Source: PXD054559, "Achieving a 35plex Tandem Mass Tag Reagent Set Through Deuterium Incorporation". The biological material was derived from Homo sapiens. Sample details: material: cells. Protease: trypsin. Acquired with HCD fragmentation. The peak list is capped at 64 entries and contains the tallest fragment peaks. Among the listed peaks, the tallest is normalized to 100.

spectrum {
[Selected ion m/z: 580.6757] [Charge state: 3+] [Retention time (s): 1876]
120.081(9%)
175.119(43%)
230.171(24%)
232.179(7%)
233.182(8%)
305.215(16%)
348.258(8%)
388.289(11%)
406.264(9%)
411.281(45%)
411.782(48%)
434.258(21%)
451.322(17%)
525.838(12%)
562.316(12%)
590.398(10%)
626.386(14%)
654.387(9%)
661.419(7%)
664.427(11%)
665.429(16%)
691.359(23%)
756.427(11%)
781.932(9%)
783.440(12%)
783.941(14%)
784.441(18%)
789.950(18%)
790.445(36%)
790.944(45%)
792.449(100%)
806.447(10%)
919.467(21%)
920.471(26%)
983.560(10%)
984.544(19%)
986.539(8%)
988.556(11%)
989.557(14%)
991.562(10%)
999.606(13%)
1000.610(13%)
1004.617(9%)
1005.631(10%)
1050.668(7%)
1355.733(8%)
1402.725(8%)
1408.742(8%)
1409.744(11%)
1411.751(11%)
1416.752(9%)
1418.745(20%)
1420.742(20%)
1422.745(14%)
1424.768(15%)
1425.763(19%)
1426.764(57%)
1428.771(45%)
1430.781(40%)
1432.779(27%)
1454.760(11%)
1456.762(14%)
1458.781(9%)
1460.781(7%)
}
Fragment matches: 175.119 y(1)+ +R | 411.281 y(4)++ +TLK[TMTpro] | 434.258 b(1)+ +[TMTpro]-E | 562.316 b(2)+ +Q | 691.359 b(3)+ +E | 919.467 b(5)+ +LD | 590.398 y(2)-NH3+ | 406.264 a(1)+ | 305.215 intact tag
Shortlist: {"[TMTpro]-EQELDTLK[TMTpro]R": "98%"}
Molecular formula: C63[13C]14H132N16[15N]4O24
Theoretical neutral mass: 1739.0074 Da
Error: -1.2 ppm
Explained intensity: 17%
Bond coverage: 5 of 8
From protein: DNA topoisomerase 2-alpha (TOP2A, P11388)
Protein positions: 1152-1160
Organism: Homo sapiens